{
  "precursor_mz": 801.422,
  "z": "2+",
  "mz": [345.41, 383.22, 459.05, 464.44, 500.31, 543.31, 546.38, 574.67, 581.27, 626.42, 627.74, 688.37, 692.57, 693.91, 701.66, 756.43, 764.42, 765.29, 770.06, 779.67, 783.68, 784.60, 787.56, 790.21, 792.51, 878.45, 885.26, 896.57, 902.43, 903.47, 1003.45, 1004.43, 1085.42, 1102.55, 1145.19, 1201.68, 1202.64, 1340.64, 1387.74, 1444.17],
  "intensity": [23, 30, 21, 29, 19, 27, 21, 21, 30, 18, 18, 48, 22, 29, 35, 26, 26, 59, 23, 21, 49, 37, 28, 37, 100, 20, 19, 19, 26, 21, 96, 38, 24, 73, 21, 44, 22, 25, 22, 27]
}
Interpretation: TVTVVVTDVNDNTPK [almost certain]
Modifications: none
Monoisotopic mass: 1600.8308 Da
Share of listed intensity explained: 52%
Bond coverage: 8 of 14
Neutral mass: 1600.829 Da
Marked peaks: 792.51 p-H2O++, 1003.45 y9+, 1102.55 y10+, 688.37 y6+, 1201.68 y11+, 1004.43 y9+ iso1, 701.66 y13++, 383.22 b4-H2O+, 581.27 b6-H2O+, 787.56 y7+, 902.43 y8+, 1340.64 b13-H2O+, 345.41 y3+, 692.57 y13-H2O++, 1202.64 y11+ iso1, 500.31 b5+, 896.57 b9-H2O+

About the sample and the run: Organisms in this study: Bathymodiolus thermophilus and Bathymodiolus azoricus. Recorded for this sample: material: gill tissue. Proteins were cut into peptides with trypsin. MS2 resolution: low (0.5 m/z tolerance).